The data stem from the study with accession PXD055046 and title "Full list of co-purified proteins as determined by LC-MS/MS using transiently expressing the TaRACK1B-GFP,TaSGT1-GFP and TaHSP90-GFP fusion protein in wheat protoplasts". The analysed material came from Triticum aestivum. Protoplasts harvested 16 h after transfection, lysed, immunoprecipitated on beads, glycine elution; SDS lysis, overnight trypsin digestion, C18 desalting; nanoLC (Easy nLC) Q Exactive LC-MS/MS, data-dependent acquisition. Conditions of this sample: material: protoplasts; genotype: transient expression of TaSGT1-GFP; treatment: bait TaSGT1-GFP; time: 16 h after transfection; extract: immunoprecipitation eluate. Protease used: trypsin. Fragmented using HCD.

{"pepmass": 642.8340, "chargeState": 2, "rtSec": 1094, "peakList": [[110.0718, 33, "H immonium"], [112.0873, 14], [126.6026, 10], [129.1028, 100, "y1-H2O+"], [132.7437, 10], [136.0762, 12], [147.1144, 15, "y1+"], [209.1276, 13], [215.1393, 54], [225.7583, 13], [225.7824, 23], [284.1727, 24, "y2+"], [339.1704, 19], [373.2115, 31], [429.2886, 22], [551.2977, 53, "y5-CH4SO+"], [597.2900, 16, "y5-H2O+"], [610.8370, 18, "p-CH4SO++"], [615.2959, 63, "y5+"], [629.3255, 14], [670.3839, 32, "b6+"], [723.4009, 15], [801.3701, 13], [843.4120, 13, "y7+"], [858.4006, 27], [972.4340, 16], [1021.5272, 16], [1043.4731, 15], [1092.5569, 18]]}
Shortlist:
1) KAIELDPSM[+15.9949]HK: 90%
2) KAIELDP[+15.9949]SMHK: 10%
Too few site-determining ions to place the modification firmly.
Modified residues: oxidation on M9 | Mass error: -0.7 ppm | Explained intensity: 51% | Bond coverage: 4 of 10 | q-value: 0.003 | Neutral mass: 1283.653 Da | Cleavage: one end was not made by the enzyme | Order not fixed by the main ion series: K1-E4, L5-D6, P7-M9